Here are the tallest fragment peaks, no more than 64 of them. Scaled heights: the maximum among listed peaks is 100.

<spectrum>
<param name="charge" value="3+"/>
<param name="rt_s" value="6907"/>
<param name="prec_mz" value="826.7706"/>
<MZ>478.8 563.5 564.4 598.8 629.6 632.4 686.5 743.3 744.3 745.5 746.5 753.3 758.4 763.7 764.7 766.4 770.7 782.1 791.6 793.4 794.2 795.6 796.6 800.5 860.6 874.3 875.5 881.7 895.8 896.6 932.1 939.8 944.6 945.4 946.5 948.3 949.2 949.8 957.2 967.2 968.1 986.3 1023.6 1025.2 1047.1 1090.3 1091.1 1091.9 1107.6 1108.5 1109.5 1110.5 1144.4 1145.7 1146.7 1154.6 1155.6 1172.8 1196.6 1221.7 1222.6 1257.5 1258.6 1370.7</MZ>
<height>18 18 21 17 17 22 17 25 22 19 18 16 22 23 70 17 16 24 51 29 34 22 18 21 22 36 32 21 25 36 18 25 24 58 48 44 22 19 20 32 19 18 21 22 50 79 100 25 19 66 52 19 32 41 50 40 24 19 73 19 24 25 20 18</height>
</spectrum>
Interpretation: VAQSC[+57.0215]AAHFTALLYAEIYADK[+4.0251]K[+4.0251] (0.99)
Mods: carbamidomethylation on C5, a SILAC label on K21 and a SILAC label on K22
Calculated monoisotopic mass: 2477.2864 Da
Mass error: +1.4 ppm
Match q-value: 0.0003
Order not shown by the fragments: V1-A2, H8-A11, E16-I17, Y18-K22
Peak annotations: 1090.3 y(19)^2; 1108.5 y(9); 945.4 y(8); 1109.5 y(9) M+1; 1047.1 y(18)^2; 1154.6 y(20)^2; 874.3 y(7); 967.2 y(17)^2; 1144.4 b(11); 1257.5 b(12); 895.8 y(15)^2; 632.4 y(5); 758.4 b(14)-H2O^2; 1258.6 b(12) M+1; 1221.7 y(10); 1370.7 b(13)

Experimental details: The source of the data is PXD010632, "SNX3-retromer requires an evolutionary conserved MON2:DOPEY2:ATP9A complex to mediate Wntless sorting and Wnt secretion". The sample material stems from Homo sapiens. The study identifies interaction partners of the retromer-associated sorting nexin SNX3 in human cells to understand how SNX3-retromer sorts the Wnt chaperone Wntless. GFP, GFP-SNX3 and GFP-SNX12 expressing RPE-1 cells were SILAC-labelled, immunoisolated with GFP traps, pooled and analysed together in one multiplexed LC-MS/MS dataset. Sample details: strain: RPE-1; material: cell lysate; extract: GFP nanotrap immunoprecipitation; silac channels: GFP (light), GFP-SNX3 (medium), GFP-SNX12 (heavy). Digestion enzyme: trypsin. Instrument: LTQ Orbitrap Velos (fragmentation by CID). Fragment tolerance: 0.5 m/z.